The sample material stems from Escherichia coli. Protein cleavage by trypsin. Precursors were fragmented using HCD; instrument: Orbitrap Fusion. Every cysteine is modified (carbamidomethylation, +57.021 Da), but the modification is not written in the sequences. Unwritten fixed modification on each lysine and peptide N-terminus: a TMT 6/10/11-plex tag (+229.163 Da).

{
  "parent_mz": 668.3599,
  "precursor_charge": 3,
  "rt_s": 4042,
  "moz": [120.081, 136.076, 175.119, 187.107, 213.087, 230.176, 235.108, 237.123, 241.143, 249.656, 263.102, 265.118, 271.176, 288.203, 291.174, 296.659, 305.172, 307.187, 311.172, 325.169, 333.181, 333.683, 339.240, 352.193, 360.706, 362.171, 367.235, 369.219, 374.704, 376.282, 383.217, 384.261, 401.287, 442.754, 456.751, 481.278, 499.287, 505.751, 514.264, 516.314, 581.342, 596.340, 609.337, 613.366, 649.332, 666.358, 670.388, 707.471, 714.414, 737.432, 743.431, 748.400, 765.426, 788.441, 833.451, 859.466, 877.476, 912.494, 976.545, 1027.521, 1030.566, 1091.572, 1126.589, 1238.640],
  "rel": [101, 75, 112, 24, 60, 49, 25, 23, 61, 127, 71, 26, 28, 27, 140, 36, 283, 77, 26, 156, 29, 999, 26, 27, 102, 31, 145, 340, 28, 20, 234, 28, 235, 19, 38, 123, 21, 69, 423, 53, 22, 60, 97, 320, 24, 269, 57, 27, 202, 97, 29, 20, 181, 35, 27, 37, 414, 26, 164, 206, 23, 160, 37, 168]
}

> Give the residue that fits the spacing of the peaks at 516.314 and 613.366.
They sit 97.052 apart, and that matches proline (P) (residue mass 97.053).

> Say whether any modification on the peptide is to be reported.
None to report.

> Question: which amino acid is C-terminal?
Arginine (R).

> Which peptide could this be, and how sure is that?
HNQGVFDVYTPDILR
ID confidence: confident

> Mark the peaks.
[(120.081, "Imm-F"), (136.076, "Imm-Y"), (175.119, "y1"), (213.087, "internal-PD"), (235.108, "internal-FD-CO"), (237.123, "internal-YT-CO"), (241.143, "b2++"), (249.656, "y4-H2O++"), (263.102, "internal-FD"), (265.118, "internal-YT"), (271.176, "y2-NH3"), (288.203, "y2"), (296.659, "b3-NH3++"), (305.172, "b3++"), (307.187, "y5++"), (325.169, "b4-NH3++"), (333.683, "b4++"), (339.240, "a1"), (362.171, "internal-VFD"), (367.235, "b1"), (374.704, "b5-NH3++"), (383.217, "b5++"), (384.261, "y3-NH3"), (401.287, "y3"), (456.751, "b6++"), (481.278, "b2"), (499.287, "y4-NH3"), (505.751, "b7-NH3++"), (514.264, "b7++"), (516.314, "y4"), (581.342, "a3"), (596.340, "y5-NH3"), (609.337, "b3"), (613.366, "y5"), (649.332, "b4-NH3"), (666.358, "b4"), (714.414, "y6"), (737.432, "a5"), (748.400, "b5-NH3"), (765.426, "b5"), (859.466, "y7-H2O"), (877.476, "y7"), (912.494, "b6"), (976.545, "y8"), (1027.521, "b7"), (1091.572, "y9"), (1126.589, "b8"), (1238.640, "y10")]

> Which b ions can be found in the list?
b1, b2, b3, b4, b5, b6, b7 and b8.

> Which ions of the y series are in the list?
y1, y2, y3, y4, y5, y6, y7, y8, y9 and y10.

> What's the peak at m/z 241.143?
The m/z 241.143 peak is b2++, meaning the first 2 residues (HN), charge 2+.

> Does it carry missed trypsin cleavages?
There are none.